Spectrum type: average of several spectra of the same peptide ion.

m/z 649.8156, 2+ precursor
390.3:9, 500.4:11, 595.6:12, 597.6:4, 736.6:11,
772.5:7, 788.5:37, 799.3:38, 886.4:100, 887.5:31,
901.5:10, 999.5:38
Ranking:
1) VSILSLS[Phospho]ENEK (confidence 80%)
2) VSILS[Phospho]LSENEK (confidence 10%)
Fragment matches (first sequence): 886.4 is y7, 799.3 is y6, 999.5 is y8, 788.5 is y7-H3PO4, 887.5 is y7 isotope, 595.6 is b6-H2O, 500.4 is b5, 901.5 is y8-H3PO4, 390.3 is y3

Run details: The sample was obtained from Plasmodium falciparum. Precursor fragmentation: CID. Fragments were measured at unit resolution, so match them within 0.5 m/z.